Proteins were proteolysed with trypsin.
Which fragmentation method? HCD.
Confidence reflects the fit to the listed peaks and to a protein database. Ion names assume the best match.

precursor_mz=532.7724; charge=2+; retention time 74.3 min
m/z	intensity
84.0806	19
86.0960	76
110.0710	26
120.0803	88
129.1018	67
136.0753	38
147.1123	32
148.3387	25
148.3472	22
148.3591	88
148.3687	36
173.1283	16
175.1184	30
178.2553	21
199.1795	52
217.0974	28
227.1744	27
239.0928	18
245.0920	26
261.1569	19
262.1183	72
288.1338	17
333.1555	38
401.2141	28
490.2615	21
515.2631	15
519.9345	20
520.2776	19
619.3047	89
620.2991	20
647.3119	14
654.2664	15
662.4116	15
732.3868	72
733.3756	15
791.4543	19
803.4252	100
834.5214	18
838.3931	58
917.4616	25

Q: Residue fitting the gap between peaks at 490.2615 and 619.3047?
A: Observed difference: 129.0432. Matching residue: glutamate (E). Residue mass: 129.0426.

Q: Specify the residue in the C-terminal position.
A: Arginine, i.e. R.

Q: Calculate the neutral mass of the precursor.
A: With 1.00728 as the proton mass, (m/z − 1.00728) × 2 = 1063.530 Da.

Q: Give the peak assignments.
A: y1 +R at 175.1184; y4 +DTV at 490.2615; y5 +E at 619.3047; y6 +L at 732.3868; y7 +A at 803.4252; y8 +N at 917.4616; b2 +FN at 262.1183; b3 +A at 333.1555; b2-NH3 at 245.0920; imm. L/I at 86.0960; imm. F at 120.0803

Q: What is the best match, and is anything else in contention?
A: FNALEDTVR
Estimated confidence: 99%

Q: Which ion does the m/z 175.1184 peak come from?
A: m/z 175.1184, ion y1, the last residue (R), charge 1+.

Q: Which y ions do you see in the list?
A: y1, y4, y5, y6, y7 and y8.